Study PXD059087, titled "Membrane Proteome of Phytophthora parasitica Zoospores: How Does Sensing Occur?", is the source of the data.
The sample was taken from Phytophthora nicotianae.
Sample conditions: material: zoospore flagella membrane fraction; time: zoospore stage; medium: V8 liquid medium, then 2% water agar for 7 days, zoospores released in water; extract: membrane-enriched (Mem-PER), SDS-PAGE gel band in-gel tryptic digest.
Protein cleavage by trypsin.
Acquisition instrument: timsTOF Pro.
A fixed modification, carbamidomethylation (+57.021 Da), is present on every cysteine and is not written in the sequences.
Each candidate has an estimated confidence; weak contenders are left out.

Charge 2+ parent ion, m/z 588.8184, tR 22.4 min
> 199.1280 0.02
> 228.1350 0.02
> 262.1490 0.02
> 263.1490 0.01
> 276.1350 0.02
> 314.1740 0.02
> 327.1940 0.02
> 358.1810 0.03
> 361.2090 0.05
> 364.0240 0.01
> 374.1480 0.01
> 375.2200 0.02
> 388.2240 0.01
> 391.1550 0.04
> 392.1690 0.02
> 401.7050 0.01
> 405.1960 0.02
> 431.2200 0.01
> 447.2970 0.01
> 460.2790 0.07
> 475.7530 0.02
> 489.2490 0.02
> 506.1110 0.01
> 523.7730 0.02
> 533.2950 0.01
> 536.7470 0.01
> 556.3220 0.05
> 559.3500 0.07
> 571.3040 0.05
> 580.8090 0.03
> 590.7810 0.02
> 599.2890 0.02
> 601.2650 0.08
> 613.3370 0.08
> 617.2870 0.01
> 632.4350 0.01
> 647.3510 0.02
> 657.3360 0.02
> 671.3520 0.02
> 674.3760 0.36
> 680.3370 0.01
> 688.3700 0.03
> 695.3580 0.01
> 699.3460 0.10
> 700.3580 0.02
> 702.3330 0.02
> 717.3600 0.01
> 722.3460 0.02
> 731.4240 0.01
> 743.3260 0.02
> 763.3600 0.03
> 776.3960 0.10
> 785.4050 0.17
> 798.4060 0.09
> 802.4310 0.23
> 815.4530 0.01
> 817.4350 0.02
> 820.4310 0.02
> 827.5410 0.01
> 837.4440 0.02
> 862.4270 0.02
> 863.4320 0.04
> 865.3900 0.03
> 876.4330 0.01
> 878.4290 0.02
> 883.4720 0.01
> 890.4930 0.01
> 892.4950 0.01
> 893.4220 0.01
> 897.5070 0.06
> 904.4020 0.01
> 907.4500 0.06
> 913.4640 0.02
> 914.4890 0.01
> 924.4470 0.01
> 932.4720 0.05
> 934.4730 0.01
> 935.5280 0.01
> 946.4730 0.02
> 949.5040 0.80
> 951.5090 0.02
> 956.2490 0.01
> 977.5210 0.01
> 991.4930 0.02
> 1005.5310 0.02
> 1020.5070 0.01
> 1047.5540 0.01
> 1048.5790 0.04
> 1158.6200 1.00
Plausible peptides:
- QVFQDVVVDK, 0.99
Mods: none
Molecular formula: C53H85N13O17
Monoisotopic mass: 1175.6186 Da
Mass error: +3.1 ppm
Matched intensity: 45%
Neutral mass: 1175.622 Da
Order not shown by the fragments: V8-K10
Marked peaks: {"228.1350": "b2", "276.1350": "int. FQ", "314.1740": "int. DVV", "358.1810": "b3-NH3", "361.2090": "y3", "460.2790": "y4", "559.3500": "y5", "601.2650": "b5-NH3", "674.3760": "y6", "699.3460": "b6-H2O", "717.3600": "b6", "785.4050": "y7-NH3", "802.4310": "y7", "932.4720": "y8-NH3", "949.5040": "y8", "1048.5790": "y9"}